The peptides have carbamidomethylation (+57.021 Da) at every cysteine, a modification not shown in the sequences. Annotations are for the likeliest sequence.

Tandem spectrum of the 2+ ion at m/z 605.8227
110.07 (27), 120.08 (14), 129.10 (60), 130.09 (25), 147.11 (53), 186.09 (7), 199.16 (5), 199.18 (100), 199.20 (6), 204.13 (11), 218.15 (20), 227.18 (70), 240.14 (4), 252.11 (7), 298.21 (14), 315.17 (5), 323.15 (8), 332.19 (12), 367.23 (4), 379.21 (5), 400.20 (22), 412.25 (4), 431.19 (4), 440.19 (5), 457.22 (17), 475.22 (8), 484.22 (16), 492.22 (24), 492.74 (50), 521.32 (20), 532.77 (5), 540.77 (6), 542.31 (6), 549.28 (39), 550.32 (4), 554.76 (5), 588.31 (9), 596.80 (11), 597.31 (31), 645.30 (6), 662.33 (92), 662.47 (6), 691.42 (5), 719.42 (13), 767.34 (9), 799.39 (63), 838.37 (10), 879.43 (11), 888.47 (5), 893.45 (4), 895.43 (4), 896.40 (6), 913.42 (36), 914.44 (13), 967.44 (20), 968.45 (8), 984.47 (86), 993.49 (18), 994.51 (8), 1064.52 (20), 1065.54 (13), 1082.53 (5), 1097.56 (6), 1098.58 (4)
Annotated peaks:
a2 199.18
y6 662.33
y9 984.47
b2 227.18
y7 799.39
y1-H2O 129.10
y1 147.11
y9 2+ 492.74
y10 2+ 549.28
y8 913.42
precursor-NH3 2+ 597.31
imm. H 110.07
y1-NH3 130.09
y4 492.22
y7 2+ 400.20
b10 1064.52
y9-NH3 967.44
y2 218.15
b9 993.49
y8 2+ 457.22
y9-NH3 2+ 484.22
b3 298.21
b7 719.42
y3 332.19
int. ANH 323.15
int. AN 186.09
int. NH 252.11
y8-NH3 896.40
y6-NH3 645.30
y10 1097.56
y10-NH3 2+ 540.77
b10 2+ 532.77
a7 691.42
y3-NH3 315.17
b4 412.25
Call: LLANHGLCNAK
Confidence in the match: almost certain
Mods: only the fixed ones | Calculated monoisotopic mass: 1209.6288 Da | Intensity explained: 82% | Cleavages seen: 9 of 10 | Neutral mass: 1209.631 Da

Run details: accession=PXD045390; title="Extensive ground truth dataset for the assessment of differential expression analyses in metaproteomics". Digest: trypsin. Spectra were recorded on Orbitrap Exploris 480 using HCD fragmentation.